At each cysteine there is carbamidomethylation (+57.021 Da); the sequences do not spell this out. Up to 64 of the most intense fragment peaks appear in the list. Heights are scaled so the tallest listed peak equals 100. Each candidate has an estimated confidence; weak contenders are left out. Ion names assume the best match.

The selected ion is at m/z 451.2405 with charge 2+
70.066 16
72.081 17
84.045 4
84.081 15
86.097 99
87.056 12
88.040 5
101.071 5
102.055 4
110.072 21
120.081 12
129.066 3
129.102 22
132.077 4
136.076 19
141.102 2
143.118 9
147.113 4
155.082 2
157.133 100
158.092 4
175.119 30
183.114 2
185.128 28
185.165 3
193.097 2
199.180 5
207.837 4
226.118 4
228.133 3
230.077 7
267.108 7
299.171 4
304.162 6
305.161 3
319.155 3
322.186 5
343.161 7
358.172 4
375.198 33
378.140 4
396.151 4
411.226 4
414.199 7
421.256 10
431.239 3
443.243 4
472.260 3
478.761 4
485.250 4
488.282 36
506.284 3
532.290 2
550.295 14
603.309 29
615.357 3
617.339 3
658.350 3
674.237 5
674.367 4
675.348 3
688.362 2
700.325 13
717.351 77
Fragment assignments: [(175.12, "y1"), (304.16, "y2"), (375.20, "y3"), (488.28, "y4"), (603.31, "y5"), (717.35, "y6"), (185.13, "b2"), (299.17, "b3"), (414.20, "b4"), (158.09, "y1-17"), (358.17, "y3-17"), (700.33, "y6-17"), (157.13, "a2"), (228.13, "internal-LN"), (230.08, "internal-ND"), (343.16, "internal-LND"), (84.05, "Imm-E-18"), (86.10, "Imm-L/I"), (87.06, "Imm-N"), (88.04, "Imm-D"), (102.06, "Imm-E")]
Likeliest peptide: ALNDIAER
Estimated confidence: 99%
Mods: none
Formula: C37H64N12O14
Monoisotopic mass: 900.4665 Da
Cleavages seen: 6 of 7
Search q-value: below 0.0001
Species: Amycolatopsis mediterranei
Probable co-eluting peptide: HEEYDKEVFR (3+, m/z 451.21): b2 267.11, y2 322.19, b3 396.15, y3 421.26, y4 550.30, b5 674.24

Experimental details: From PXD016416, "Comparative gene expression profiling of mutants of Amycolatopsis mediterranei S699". Taxon: Amycolatopsis mediterranei S699. Experimental condition: material: cells. Cleavage enzyme: trypsin. Data acquired on Q Exactive.